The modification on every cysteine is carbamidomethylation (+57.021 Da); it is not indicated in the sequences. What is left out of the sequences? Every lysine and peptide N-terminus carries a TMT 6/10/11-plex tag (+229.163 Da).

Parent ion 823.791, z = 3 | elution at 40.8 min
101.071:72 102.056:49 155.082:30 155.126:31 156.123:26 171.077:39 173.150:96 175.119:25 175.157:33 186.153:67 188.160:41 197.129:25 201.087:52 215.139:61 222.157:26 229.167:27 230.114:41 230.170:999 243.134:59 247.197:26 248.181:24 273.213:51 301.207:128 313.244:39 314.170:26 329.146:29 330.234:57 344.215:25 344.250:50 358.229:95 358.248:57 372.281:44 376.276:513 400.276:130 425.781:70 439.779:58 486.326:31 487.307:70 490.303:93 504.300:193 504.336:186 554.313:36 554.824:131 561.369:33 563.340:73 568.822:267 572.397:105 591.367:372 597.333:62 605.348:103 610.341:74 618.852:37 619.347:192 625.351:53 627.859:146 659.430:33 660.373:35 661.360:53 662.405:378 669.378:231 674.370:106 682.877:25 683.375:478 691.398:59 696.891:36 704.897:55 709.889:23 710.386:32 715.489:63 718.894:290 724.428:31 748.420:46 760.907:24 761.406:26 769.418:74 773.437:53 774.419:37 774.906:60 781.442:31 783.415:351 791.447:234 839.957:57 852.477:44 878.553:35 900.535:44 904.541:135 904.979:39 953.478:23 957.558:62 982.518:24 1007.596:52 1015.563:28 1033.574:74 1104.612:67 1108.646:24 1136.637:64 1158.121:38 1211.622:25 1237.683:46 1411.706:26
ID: QKYEETQAELEASQK
Probability correct: 99%
Elemental formula: C99[13C]12H180N23[15N]3O36; Calculated monoisotopic mass: 2468.3367 Da; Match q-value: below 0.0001; Protein match: Myosin-4 (Myh4, Q5SX39); Protein positions: 1462-1476; Organism: Mus musculus
Matched peaks: {"whole tag": 230.170, "y1": 376.276, "b7++": 683.375, "y4": 662.405, "y3": 591.367, "b9++": 783.415, "b8++": 718.894, "b5++": 568.822, "y5": 791.447, "b4++": 504.300, "b6++": 619.347, "y2": 504.336, "b7-H2O++": 674.370, "b1": 358.229, "y7": 1033.574, "b6-H2O++": 610.341, "imm(Q)": 101.071, "y2-NH3": 487.307, "y8": 1104.612, "b5": 1136.637, "b2": 715.489, "internal-EL-CO": 215.139, "b9-NH3++": 774.906, "internal-EL": 243.134, "b3++": 439.779, "b2++": 358.248, "b10++": 839.957, "a1": 330.234, "y5-H2O": 773.437, "b4": 1007.596, "internal-AE": 201.087, "imm(E)": 102.056, "b6": 1237.683, "internal-TQ": 230.114, "y5-NH3": 774.419, "b3": 878.553, "b8-NH3++": 710.386, "y2-H2O": 486.326, "internal-QAE": 329.146, "y7-H2O": 1015.563, "internal-AEL": 314.170, "a5": 1108.646, "b8-H2O++": 709.889}

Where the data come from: Biological source: Mus musculus. Proteomics of mouse muscle with chronic mTORC1 stimulation through muscle-specific Tsc1 deletion, with or without PKB/Akt stimulation, compared with controls. The study tests how mTORC1 drives ubiquitin-proteasome system stimulation and muscle atrophy. Conditions of this sample: material: skeletal muscle. The peptides result from digestion with trypsin. For these measurements the instrument was Q Exactive HF.